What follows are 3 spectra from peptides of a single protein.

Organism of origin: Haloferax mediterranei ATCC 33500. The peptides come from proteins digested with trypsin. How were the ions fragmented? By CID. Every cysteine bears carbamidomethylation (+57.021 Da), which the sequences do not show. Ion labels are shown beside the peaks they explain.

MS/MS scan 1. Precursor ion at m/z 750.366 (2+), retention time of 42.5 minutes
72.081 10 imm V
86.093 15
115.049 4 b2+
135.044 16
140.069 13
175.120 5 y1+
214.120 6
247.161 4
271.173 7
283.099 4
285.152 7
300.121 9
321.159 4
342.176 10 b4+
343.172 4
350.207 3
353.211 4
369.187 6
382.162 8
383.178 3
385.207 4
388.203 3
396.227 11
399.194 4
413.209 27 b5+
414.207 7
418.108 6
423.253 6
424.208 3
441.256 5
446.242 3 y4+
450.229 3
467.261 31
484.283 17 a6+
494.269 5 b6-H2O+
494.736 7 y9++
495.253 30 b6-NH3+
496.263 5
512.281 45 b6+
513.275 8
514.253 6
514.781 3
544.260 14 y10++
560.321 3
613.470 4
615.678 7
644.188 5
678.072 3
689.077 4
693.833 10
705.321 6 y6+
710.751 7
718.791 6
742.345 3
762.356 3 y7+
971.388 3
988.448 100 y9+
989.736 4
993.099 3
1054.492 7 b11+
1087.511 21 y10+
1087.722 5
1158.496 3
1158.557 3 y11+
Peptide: GGINAVPEGQMEAAR
Conf.: 0.99
Next best: none found

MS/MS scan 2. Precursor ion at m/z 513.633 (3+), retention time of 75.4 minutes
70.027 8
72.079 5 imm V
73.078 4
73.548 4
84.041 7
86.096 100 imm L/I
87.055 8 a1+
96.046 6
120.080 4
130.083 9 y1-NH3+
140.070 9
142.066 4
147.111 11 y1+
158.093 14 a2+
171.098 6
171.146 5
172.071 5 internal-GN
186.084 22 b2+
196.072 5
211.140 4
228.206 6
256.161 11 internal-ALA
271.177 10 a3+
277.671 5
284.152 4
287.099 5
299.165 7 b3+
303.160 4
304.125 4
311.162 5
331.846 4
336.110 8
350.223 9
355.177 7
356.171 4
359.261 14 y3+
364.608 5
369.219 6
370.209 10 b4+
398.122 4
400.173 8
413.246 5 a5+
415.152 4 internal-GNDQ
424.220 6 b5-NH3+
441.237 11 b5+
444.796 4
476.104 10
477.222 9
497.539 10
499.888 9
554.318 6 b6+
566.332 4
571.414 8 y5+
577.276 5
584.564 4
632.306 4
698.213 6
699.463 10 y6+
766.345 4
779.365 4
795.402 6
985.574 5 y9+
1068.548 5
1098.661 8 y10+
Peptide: NALAAIGNDQVILVK
Conf.: 0.99
Next best: none found

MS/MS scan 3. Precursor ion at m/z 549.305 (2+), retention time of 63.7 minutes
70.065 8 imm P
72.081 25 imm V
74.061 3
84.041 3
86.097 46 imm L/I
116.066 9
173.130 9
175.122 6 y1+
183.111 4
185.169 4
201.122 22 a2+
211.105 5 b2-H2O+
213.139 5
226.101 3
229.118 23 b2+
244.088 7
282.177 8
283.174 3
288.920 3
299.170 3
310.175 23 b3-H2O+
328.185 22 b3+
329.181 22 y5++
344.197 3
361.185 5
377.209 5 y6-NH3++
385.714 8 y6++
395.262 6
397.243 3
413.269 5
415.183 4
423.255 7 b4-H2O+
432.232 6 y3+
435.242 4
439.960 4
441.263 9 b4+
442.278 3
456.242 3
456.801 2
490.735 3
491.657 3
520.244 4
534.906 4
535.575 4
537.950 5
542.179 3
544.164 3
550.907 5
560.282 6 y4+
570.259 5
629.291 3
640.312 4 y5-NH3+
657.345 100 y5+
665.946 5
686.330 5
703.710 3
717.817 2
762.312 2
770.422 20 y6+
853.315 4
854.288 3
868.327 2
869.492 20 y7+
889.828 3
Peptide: EVVLPQAWR
Conf.: 0.99
Next best: none found

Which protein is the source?
ABC-type glutamine/glutamate/polar amino acids transport system, permease protein (glnP, I3R7B5).

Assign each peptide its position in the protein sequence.
GGINAVPEGQMEAAR (165-179), EVVLPQAWR (191-199), NALAAIGNDQVILVK (200-214).

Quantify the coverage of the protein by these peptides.
14% of the sequence (39 out of 277 residues).